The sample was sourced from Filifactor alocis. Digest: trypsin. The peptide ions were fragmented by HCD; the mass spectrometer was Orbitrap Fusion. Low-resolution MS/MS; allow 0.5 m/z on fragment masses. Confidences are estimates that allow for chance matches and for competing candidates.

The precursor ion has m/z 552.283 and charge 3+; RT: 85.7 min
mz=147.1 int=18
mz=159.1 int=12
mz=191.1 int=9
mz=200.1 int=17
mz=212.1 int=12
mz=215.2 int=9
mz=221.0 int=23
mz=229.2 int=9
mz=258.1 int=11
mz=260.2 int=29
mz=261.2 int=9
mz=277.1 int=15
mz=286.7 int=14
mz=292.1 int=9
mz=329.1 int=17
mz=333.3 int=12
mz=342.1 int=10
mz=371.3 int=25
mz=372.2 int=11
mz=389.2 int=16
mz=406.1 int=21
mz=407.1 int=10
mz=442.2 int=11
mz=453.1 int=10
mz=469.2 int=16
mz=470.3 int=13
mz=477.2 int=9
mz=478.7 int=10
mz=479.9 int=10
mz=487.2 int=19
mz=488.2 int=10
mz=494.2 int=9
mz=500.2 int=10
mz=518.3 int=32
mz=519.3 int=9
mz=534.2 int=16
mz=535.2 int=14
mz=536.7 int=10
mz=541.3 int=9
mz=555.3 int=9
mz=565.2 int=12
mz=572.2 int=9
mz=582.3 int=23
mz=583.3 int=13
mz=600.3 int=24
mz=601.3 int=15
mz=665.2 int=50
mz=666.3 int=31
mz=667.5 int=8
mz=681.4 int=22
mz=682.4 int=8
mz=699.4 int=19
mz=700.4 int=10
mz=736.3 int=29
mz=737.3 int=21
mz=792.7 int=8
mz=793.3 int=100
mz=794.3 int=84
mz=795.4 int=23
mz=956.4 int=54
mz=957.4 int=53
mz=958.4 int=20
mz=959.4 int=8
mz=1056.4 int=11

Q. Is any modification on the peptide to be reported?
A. No reportable modification.

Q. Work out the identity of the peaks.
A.
147.1 → y1 +K
260.2 → y2 +I
389.2 → y3 +E
518.3 → y4 +E
665.2 → y5 +F
333.3 → y5 2+
736.3 → y6 +A
793.3 → y7 +G
956.4 → y8 +Y
478.7 → y8 2+
159.1 → b2 +GT
487.2 → b5 +AQE
600.3 → b6 +I
699.4 → b7 +V
212.1 → b3-H2O
469.2 → b5-H2O
582.3 → b6-H2O
681.4 → b7-H2O
519.3 → y4 13C
682.4 → b7-H2O 13C
700.4 → b7 13C

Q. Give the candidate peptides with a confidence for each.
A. GTAQEIVYGAFEEIK - 0.99

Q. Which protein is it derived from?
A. Small ribosomal subunit protein uS7 (rpsG, D6GR11), residues 37 to 51.

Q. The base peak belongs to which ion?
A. The m/z 793.3 peak is y7, meaning the last 7 residues (GAFEEIK), charge 1+.

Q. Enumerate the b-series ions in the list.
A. b2, b5, b6 and b7.